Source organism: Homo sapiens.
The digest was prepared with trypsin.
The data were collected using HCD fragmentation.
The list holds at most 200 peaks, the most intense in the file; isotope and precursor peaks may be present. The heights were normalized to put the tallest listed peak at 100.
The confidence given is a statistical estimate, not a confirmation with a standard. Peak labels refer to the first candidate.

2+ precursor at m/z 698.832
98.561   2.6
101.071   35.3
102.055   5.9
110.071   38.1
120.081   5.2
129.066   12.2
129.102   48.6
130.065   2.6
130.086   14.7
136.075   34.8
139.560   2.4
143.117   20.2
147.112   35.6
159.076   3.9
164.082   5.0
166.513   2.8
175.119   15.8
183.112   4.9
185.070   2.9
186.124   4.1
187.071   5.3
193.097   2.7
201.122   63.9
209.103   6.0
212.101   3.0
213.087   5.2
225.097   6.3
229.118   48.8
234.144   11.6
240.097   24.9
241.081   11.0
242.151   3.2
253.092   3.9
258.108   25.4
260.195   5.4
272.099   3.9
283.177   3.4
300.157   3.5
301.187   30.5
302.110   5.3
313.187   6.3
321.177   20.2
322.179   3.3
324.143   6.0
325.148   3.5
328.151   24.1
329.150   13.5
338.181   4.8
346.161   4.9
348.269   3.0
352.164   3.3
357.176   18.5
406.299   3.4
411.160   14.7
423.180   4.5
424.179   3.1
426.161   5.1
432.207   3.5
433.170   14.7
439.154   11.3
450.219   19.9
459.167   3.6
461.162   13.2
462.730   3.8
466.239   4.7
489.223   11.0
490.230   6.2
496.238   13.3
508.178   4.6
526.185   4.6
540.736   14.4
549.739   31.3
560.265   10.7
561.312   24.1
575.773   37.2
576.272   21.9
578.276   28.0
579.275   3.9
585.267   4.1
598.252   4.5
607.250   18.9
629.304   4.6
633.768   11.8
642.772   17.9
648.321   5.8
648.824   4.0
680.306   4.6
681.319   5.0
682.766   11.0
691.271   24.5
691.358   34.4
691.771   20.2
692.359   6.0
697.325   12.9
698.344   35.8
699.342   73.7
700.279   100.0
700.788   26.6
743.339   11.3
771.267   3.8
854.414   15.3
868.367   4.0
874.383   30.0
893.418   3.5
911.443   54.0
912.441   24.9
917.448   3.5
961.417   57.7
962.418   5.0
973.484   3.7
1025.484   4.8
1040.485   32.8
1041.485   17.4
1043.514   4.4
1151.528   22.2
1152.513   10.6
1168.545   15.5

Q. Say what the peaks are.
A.
147.112: y1
234.144: y2
321.177: y3
450.219: y4
578.276: y5
691.358: y6
911.443: y8
1040.485: y9
1168.545: y10
229.118: b2
357.176: b3
129.102: y1-H2O
130.086: y1-NH3
432.207: y4-H2O
560.265: y5-H2O
1151.528: y10-NH3
575.773: y10-H2O++
201.122: a2
101.071: imm(Q)
102.055: imm(E)
136.075: imm(Y)
322.179: y3 13C
576.272: y10-H2O++ 13C
579.275: y5 13C
692.359: y6 13C
912.441: y8 13C
1041.485: y9 13C

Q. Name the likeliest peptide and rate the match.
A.
  VEQEGYLQESSK (prob. 99%)

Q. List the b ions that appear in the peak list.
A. b2 and b3.

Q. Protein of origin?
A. Transcriptional activator Myb (MYB, P10242), residues 193 to 204.

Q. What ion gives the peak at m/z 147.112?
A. It is y1 at m/z 147.112: the last residue (K), charge 1+.

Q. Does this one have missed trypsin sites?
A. It has none.